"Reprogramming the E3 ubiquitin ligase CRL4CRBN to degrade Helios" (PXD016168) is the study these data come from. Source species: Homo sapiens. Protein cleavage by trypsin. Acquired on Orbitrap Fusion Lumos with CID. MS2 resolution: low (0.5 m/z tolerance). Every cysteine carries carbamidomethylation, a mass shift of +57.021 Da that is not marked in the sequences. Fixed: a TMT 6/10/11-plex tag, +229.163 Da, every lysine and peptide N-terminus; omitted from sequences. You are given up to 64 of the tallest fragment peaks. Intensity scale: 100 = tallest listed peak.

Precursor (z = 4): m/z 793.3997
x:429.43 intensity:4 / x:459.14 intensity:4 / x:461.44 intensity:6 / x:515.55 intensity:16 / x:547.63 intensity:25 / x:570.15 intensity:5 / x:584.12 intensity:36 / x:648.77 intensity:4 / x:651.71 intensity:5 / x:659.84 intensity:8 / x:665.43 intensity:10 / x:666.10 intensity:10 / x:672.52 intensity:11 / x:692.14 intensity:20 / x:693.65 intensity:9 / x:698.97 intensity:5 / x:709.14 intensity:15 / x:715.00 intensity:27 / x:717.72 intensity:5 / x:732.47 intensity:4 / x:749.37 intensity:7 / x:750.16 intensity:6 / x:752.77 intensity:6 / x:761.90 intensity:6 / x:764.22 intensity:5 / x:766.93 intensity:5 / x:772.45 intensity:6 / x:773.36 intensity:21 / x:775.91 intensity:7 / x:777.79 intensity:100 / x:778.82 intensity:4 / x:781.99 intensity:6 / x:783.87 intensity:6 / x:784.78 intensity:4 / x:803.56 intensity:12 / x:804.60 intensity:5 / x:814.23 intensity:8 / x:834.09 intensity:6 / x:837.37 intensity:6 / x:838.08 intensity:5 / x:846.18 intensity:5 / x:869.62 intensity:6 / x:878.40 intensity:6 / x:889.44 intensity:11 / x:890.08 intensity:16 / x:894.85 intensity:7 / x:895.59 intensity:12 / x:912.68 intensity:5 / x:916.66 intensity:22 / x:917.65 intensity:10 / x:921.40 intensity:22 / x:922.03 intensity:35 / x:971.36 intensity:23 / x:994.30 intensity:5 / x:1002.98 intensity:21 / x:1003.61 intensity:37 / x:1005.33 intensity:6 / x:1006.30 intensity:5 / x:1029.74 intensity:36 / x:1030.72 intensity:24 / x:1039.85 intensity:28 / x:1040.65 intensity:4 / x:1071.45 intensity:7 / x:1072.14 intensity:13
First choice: LLSEMLLHYSQEDSSDGDRELM(ox)K
Assignment confidence: very high, 99%
Could also be: -
Modified residues: oxidation on M22
Chemical formula: C129[13C]8H222N32[15N]2O47S2
Theoretical neutral mass: 3169.5677 Da
Mass error: +0.6 ppm
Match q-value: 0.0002
Source protein: ADP-ribosylation factor-binding protein GGA3 (GGA3, Q9NZ52)
Organism: Homo sapiens
Observed mass: 3169.570 Da
Assignments: 547.63 -> y7++; 692.14 -> y10++; 921.40 -> y14++; 1002.98 -> y15++; 715.00 -> y16+++; 672.52 -> b4; 803.56 -> b5; 916.66 -> b6; 1029.74 -> b7; 584.12 -> b8++; 665.43 -> b9++; 773.36 -> b11++; 1039.85 -> b16++; 515.55 -> a3 or b7++; 804.60 -> b5 iso1; 917.65 -> b6 iso1; 1030.72 -> b7 iso1